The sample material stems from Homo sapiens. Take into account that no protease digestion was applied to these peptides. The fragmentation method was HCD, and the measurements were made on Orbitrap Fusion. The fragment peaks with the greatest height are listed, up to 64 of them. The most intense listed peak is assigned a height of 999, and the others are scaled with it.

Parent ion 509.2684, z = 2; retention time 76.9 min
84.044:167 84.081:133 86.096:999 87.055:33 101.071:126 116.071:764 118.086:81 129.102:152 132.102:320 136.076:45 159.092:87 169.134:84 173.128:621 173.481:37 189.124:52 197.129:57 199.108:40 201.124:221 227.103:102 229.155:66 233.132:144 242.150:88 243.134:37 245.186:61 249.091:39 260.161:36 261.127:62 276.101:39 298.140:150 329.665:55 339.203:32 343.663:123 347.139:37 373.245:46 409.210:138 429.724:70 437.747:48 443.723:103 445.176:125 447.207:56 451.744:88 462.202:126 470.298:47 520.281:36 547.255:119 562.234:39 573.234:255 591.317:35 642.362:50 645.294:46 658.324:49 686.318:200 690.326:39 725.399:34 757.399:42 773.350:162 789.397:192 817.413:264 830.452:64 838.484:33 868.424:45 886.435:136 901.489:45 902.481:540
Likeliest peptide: SLPEAM[+15.9949]QLL [0.99]
Modifications: oxidation on M6 | Molecular formula: C44H76N10O15S | Theoretical neutral mass: 1016.5212 Da | Mass error: +1.0 ppm | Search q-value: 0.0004 | Organism: Homo sapiens
Labelled peaks:
84.044 → imm(E-18)
86.096 → imm(L/I)
101.071 → imm(Q)
132.102 → y1
173.128 → a2
201.124 → b2
245.186 → y2
298.140 → int. PEA
347.139 → int. AM[+15.9949]Q
373.245 → y3
409.210 → b4-18
445.176 → int. PEAM[+15.9949]
520.281 → y4
573.234 → int. PEAM[+15.9949]Q
591.317 → y5
645.294 → b6
686.318 → int. PEAM[+15.9949]QL
773.350 → b7
817.413 → y7
868.424 → b8-18
886.435 → b8